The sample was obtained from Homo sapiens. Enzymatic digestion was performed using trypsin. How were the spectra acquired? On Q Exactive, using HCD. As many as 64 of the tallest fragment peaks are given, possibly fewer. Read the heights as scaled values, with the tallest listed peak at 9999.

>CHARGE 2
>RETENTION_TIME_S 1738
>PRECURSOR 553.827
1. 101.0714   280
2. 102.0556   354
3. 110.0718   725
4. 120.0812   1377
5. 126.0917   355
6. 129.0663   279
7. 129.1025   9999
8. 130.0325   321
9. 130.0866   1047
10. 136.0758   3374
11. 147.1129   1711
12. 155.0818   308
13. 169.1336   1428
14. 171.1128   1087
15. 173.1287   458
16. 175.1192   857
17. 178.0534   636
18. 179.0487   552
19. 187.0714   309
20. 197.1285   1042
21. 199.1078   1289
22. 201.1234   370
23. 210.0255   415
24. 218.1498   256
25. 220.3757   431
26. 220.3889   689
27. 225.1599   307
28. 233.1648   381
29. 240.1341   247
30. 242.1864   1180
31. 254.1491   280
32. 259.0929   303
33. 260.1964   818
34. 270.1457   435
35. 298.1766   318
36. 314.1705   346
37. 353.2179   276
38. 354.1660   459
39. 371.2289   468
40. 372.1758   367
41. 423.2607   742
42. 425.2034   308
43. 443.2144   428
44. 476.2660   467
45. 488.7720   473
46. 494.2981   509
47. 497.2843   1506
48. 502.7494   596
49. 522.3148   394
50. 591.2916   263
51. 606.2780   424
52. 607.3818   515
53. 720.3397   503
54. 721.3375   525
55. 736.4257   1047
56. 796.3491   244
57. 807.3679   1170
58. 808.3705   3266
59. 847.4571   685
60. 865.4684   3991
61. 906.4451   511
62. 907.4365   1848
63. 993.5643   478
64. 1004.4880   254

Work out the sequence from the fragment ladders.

The precursor ion at m/z 553.827 carries charge 2+, so its neutral mass is 1105.639 Da.

With water plus a proton (19.018) as the starting point, the y ladder from the C-terminus reads:
y1 147.1129: +128.0951 = K
y2 260.1964: +113.0835 = L/I
y3 423.2607: +163.0643 = Y
y4 494.2981: +71.0374 = A
y5 607.3818: +113.0837 = L/I
y6 736.4257: +129.0439 = E
y7 865.4684: +129.0427 = E
y8 993.5643: +128.0959 = K
Final y -> MH+: 113.08 = L/I

b ions in order from the N-terminus, measured from a proton (1.007):
b2 242.1864: +241.1791 = a gap that may be K + L/I (this step gives no order)
b3 371.2289: +129.0425 = E
b? 847.4571: +476.2282 = a gap (residues unknown)
Mass difference, last b ion to MH+ minus H2O: 241.18 = a gap that may be K + L/I (this step gives no order)

The peptide in the match is LKEELAYLK, at 1105.638 Da by calculation. The masses do not tell L from I, so that choice is not read from the ladders.

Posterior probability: 0.99
Fragment matches: 129.1025 [y1-H2O], 865.4684 [y7], 136.0758 [immonium Y], 147.1129 [y1], 497.2843 [y8 2+], 242.1864 [b2], 130.0866 [y1-NH3], 736.4257 [y6], 260.1964 [y2], 423.2607 [y3], 847.4571 [b7], 607.3818 [y5], 494.2981 [y4], 993.5643 [y8], 488.7720 [y8-NH3 2+], 371.2289 [b3], 354.1660 [EEL-H2O internal], 443.2144 [EELA internal], 372.1758 [EEL internal], 102.0556 [immonium E], 314.1705 [ELA internal], 298.1766 [b5-H2O 2+], 225.1599 [b2-NH3], 353.2179 [b3-H2O]